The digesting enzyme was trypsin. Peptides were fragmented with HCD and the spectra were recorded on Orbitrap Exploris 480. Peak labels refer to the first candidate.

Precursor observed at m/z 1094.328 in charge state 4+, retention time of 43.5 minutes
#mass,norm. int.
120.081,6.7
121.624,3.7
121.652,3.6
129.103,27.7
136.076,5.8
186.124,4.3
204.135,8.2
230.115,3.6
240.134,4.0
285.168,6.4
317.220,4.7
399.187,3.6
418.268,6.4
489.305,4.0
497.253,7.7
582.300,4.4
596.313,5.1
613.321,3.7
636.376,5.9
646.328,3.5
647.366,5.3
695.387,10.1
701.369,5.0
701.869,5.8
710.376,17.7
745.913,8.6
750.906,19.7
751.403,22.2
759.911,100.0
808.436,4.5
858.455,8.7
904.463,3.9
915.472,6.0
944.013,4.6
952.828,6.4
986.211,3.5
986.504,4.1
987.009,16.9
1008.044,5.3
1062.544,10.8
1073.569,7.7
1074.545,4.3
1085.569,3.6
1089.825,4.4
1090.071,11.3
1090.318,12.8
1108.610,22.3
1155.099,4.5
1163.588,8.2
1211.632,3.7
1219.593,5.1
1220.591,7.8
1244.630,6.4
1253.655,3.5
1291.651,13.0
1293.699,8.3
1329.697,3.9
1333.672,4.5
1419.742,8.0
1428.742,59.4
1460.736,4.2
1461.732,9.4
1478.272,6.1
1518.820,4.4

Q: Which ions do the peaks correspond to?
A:
204.135 y2
317.220 y3
418.268 y4
489.305 y5
636.376 y6
1108.610 y10
647.366 y12++
1244.630 y23++
1329.697 y25++
1428.742 y27++
952.828 y27+++
1478.272 y28++
285.168 b2
497.253 b4
596.313 b5
695.387 b6
858.455 b7
915.472 b8
1062.544 b9
1163.588 b10
582.300 b10++
1291.651 b11
646.328 b11++
1419.742 b12
710.376 b12++
1518.820 b13
759.911 b13++
808.436 b14++
944.013 b17++
1008.044 b19++
1073.569 b20++
1155.099 b21++
1211.632 b22++
129.103 y1-H2O
186.124 y2-H2O
701.369 b12-H2O++
701.869 b12-NH3++
750.906 b13-H2O++
751.403 b13-NH3++
1253.655 b23-NH3++
1089.825 p-H2O++++
1090.071 p-NH3++++
230.115 TQ internal
120.081 immonium F
136.076 immonium Y
1090.318 p-NH3++++ M+1

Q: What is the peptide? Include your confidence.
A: {"QRPDVVYGFTQKVPTGLGAMYLTVNETDGKPFEVFATIGK": "very likely"}

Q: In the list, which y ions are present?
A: y2, y3, y4, y5, y6, y10, y12, y23, y25, y27 and y28.

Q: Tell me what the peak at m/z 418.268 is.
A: The signal at m/z 418.268 is annotated y4: the last 4 residues (TIGK), charge 1+.

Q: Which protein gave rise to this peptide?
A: Vitamin B12-dependent ribonucleotide reductase (DVU_3379, Q725P5, Nitratidesulfovibrio vulgaris), residues 631 to 670.

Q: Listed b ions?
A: b2, b4, b5, b6, b7, b8, b9, b10, b11, b12, b13, b14, b17, b19, b20, b21 and b22.